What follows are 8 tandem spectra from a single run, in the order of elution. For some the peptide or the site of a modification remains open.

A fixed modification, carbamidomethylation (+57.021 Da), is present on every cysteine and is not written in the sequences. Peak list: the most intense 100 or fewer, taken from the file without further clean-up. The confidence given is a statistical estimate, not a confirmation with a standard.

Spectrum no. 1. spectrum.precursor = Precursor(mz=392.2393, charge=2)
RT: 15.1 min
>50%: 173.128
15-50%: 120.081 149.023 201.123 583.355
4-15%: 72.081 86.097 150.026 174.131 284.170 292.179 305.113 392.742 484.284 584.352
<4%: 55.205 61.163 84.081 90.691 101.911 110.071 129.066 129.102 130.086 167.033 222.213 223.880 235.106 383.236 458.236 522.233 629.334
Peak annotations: 284.170: y2 +HK; 383.236: y3 +V; 484.284: y4 +T; 583.355: y5 +V; 292.179: y5^2; 201.123: b2 +SI; 129.102: y1-H2O; 130.086: y1-NH3; 173.128: a2; 72.081: V immonium; 84.081: K-NH3 immonium; 86.097: L/I immonium; 110.071: H immonium; 174.131: a2 M+1
Possible sequences:
1) SIVTVHK (75%)

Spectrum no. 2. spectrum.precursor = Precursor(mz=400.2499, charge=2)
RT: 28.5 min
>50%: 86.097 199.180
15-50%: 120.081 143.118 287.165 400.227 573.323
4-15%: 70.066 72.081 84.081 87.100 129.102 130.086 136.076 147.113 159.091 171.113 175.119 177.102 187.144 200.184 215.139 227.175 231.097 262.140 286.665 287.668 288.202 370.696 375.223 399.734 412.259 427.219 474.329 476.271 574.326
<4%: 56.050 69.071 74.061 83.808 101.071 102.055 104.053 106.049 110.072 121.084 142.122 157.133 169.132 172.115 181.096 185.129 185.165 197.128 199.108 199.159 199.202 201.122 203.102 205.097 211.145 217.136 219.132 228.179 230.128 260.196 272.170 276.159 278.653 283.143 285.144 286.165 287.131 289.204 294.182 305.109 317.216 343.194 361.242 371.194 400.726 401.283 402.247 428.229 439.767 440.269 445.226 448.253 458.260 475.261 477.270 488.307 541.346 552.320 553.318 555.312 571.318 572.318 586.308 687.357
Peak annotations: 147.113: y1 +K; 262.140: y2 +D; 375.223: y3 +L; 476.271: y4 +T; 573.323: y5 +P; 287.165: y5^2; 227.175: b2 +LI; 129.102: y1-H2O; 130.086: y1-NH3; 458.260: y4-H2O; 230.128: y4-NH3^2; 555.312: y5-H2O; 278.653: y5-NH3^2; 199.180: a2; 171.113: internal PT-CO; 181.096: internal PT-H2O; 187.144: internal TL-CO; 197.128: internal TL-H2O; 199.108: internal PT; 211.145: internal IP; 215.139: internal TL; 427.219: internal PTLD; 70.066: P immonium; 74.061: T immonium; 84.081: K-NH3 immonium; 86.097: L/I immonium; 87.100: L/I immonium M+1; 172.115: internal PT-CO M+1; 200.184: a2 M+1; 228.179: b2 M+1; 287.668: y5^2 M+1; 574.326: y5 M+1
Possible sequences:
1) LIPTLDK (55%)
2) LLPTIDK (20%)
Leucine and isoleucine cannot be told apart here.

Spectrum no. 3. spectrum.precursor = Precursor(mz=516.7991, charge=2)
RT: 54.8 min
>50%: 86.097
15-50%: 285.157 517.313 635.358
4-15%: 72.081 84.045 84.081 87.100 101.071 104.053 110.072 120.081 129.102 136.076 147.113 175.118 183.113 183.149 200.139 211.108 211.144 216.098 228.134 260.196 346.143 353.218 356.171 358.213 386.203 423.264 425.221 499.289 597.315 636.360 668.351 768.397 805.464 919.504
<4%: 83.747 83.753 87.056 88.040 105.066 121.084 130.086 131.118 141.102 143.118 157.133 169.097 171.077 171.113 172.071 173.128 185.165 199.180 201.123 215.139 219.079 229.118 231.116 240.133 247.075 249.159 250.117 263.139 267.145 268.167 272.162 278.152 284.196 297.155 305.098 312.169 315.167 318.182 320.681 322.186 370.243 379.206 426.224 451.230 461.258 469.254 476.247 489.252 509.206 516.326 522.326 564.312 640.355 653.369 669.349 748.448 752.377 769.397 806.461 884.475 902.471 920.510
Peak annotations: 147.113: y1 +K; 635.358: y5; 318.182: y5^2; 748.448: y6 +L; 805.464: y7 +G; 919.504: y8 +N; 228.134: b2 +IN; 285.157: b3 +G; 129.102: y1-H2O; 130.086: y1-NH3; 902.471: y8-NH3; 211.108: b2-NH3; 267.145: b3-H2O; 200.139: a2; 143.118: internal GL-CO; 171.113: internal GL; 172.071: internal NG; 489.252: internal NKM(+15.99)V; 72.081: V immonium; 84.081: K-NH3 immonium; 86.097: L/I immonium; 87.056: N immonium; 104.053: M immonium; 87.100: L/I immonium M+1; 636.360: y5 M+1; 806.461: y7 M+1; 920.510: y8 M+1
Possible sequences:
1) INGLNKM(+15.99)VK (45%)

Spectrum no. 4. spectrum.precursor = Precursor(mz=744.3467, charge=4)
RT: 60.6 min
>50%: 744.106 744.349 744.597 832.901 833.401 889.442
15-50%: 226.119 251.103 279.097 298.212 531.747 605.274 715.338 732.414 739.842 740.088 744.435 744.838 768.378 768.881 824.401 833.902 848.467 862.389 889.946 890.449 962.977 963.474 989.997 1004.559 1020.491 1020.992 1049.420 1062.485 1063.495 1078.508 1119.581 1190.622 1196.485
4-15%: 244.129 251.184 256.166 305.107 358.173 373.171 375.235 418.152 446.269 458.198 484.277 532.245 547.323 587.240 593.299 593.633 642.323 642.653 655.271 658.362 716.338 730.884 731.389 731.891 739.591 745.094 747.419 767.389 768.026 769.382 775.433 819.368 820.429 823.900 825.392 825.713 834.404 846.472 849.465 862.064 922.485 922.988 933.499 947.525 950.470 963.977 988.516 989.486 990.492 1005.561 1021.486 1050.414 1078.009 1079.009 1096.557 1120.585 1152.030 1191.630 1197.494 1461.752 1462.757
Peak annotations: no assignments
Possible sequences: unassigned

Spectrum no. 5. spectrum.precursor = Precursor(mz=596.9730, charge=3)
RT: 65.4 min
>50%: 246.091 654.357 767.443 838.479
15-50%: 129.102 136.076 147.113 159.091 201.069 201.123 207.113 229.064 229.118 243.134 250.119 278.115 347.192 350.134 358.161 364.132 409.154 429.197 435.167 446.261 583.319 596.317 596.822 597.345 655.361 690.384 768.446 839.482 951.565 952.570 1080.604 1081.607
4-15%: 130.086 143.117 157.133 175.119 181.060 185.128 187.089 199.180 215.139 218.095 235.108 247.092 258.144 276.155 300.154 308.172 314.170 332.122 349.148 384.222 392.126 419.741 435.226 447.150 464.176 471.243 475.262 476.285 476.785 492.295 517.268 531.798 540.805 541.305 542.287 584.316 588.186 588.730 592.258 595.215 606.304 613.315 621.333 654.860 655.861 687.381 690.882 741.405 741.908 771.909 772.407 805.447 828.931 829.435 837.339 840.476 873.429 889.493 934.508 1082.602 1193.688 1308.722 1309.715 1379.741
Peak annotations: no assignments
Possible sequences: unassigned

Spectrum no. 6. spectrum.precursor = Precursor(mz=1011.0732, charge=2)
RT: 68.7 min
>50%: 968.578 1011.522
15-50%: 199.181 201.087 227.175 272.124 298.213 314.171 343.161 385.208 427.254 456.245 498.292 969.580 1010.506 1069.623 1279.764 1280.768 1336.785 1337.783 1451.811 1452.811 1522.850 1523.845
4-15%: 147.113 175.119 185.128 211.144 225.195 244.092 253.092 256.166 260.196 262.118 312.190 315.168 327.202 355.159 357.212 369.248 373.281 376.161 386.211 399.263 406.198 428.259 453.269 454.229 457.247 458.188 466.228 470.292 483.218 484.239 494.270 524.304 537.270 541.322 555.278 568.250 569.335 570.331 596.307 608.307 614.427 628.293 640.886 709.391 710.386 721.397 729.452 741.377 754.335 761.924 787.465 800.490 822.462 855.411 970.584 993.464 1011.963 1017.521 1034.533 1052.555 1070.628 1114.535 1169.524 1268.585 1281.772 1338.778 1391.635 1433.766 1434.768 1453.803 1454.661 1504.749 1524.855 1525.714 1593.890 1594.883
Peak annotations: no assignments
Possible sequences: unidentified

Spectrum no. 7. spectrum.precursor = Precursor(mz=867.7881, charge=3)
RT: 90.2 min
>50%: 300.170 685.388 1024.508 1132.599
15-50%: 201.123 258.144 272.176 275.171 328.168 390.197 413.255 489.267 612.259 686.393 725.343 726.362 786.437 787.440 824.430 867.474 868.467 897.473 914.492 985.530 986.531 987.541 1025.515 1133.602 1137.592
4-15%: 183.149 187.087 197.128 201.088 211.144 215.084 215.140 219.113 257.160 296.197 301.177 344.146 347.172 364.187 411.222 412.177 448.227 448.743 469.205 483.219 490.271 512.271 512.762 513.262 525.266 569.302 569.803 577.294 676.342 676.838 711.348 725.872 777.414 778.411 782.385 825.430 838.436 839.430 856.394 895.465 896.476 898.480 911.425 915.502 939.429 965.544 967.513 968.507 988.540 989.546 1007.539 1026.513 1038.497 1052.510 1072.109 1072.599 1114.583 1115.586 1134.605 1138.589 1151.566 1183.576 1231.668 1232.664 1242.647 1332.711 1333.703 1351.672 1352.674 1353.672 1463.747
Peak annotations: no assignments
Possible sequences: no peptide assigned

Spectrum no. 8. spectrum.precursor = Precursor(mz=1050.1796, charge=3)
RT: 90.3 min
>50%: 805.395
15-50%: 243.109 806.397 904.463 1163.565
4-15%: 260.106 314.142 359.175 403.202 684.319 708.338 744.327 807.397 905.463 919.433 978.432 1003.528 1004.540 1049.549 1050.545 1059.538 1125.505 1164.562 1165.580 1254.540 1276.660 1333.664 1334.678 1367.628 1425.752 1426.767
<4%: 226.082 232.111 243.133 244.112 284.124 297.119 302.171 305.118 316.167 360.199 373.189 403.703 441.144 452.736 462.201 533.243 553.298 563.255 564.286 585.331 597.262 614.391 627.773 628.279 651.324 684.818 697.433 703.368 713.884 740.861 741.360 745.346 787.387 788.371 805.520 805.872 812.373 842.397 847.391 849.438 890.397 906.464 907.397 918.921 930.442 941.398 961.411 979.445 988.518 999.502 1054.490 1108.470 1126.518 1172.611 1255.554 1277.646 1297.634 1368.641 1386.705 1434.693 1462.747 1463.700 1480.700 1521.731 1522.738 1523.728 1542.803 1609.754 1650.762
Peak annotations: no assignments
Possible sequences: none found

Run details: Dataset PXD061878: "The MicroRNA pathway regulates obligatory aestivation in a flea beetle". Species sampled: Psylliodes chrysocephalus. The sample: material: whole body, adult females (pool of 4). The peptides come from proteins digested with trypsin. Instrument: Q Exactive, HCD.